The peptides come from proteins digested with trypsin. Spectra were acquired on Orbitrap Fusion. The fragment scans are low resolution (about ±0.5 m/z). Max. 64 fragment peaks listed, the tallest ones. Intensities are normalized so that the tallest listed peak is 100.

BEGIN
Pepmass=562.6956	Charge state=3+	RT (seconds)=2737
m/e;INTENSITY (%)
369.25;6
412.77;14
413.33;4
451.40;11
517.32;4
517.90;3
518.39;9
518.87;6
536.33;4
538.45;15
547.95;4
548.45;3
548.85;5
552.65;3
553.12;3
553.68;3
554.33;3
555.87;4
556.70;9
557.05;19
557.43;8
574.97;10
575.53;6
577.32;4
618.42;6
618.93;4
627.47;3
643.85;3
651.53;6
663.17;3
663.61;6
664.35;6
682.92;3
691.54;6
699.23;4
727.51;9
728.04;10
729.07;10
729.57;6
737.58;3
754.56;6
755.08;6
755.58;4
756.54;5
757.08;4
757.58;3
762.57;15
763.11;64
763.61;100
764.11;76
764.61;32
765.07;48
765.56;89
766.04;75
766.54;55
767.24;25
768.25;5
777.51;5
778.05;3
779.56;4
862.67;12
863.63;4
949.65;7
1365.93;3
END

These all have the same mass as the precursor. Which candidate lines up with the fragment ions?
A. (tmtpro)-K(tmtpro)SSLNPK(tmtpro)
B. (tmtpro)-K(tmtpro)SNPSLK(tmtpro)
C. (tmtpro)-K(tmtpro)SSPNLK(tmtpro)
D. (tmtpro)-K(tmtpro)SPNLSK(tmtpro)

(tmtpro)-K(tmtpro)SPNLSK(tmtpro) (D).

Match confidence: 0.99
Fragment ions:
765.56: y(4)
557.05: p-H2O 3+
538.45: y(2)
412.77: b(2) 2+
862.67: y(5)
451.40: y(1)
574.97: b(5) 2+
518.39: b(4) 2+
949.65: y(6)
651.53: y(3)
618.42: b(6) 2+
863.63: y(5) iso1
737.58: b(1)